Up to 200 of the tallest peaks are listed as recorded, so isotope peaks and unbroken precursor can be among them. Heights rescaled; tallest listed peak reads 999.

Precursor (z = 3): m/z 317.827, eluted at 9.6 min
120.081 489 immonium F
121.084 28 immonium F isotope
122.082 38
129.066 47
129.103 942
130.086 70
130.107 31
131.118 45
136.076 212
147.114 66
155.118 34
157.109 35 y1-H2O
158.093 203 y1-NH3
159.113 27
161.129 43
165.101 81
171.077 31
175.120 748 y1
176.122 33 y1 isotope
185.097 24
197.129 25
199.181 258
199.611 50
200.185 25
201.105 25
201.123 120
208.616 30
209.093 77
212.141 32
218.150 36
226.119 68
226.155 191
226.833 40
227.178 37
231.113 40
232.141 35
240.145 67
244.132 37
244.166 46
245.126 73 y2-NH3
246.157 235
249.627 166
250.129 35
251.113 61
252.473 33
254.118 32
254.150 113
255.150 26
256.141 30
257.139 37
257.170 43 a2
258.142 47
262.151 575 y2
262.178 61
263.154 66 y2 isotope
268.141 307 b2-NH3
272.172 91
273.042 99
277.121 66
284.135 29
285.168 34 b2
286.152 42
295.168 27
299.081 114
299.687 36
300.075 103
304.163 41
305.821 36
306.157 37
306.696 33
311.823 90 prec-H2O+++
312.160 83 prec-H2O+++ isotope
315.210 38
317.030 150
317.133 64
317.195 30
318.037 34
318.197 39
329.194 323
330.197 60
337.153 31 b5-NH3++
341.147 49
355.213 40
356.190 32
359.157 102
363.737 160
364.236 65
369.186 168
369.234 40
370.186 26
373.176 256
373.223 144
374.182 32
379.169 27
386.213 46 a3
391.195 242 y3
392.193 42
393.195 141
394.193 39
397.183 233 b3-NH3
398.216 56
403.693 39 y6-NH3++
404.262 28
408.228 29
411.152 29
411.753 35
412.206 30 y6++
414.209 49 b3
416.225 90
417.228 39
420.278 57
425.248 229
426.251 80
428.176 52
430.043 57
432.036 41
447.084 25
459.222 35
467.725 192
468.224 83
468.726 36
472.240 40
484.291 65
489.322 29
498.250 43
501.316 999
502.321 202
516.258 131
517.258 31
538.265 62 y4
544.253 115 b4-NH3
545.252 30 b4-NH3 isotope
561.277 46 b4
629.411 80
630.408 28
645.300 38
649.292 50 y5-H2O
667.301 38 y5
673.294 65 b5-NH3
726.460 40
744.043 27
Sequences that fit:
- QREFESR [0.99]
Calculated monoisotopic mass: 950.4570 Da; Explained intensity: 29%; Cleavages seen: 6 of 6; Organism: Homo sapiens; Measured neutral mass: 950.459 Da; Order not shown by the fragments: none

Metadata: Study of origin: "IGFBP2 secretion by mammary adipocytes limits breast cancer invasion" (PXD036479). The analysed material came from Homo sapiens. Recorded for this sample: material: conditioned medium; extract: GFP-trap immunoprecipitation after DTBP cross-linking. Proteolytic enzyme: trypsin. Mass spectrometer Q Exactive HF, fragmentation HCD.